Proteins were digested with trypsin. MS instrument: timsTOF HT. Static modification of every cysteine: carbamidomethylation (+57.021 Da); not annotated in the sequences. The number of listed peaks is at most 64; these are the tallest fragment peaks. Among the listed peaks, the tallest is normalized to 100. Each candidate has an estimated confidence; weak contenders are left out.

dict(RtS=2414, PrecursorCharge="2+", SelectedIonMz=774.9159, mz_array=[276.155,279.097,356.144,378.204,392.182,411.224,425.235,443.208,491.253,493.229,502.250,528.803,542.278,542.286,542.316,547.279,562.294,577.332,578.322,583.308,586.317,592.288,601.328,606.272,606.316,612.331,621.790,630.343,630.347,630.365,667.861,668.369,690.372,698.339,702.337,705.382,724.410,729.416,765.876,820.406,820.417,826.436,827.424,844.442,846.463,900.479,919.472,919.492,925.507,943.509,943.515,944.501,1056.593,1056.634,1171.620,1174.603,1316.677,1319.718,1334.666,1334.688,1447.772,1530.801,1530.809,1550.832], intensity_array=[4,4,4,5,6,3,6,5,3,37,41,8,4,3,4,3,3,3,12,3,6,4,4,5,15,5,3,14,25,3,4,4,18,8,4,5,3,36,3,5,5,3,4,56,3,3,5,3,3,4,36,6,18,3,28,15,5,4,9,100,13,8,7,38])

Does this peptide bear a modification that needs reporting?
No, nothing to report.

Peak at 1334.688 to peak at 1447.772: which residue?
The observed gap, 113.084, agrees with the residue mass of leucine or isoleucine (L/I), 113.084.

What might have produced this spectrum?
TLYDLVDVKPEEK
Match confidence: confident

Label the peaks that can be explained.
1334.688 (y11) | 844.442 (y7) | 502.250 (y4) | 493.229 (b4) | 729.416 (y6) | 1171.620 (y10) | 630.347 (y5) | 1056.593 (y9) | 606.316 (b5) | 1447.772 (y12) | 578.322 (a5) | 528.803 (y9²⁺) | 392.182 (int LYD) | 586.317 (y10²⁺) | 378.204 (b3) | 705.382 (b6) | 820.406 (b7) | 612.331 (y5-H2O) | 1316.677 (y11-H2O) | 919.472 (b8) | 827.424 (y7-NH3) | 276.155 (y2) | 356.144 (int PEE) | 279.097 (int YD) | 943.509 (y8) | 826.436 (y7-H2O) | 925.507 (y8-H2O) | 491.253 (int YDLV)

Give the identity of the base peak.
m/z 1334.688 is labelled y11, which refers to the last 11 residues (YDLVDVKPEEK), charge 1+.

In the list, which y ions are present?
y2, y4, y5, y6, y7, y8, y9, y10, y11 and y12.

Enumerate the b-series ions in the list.
b3, b4, b5, b6, b7 and b8.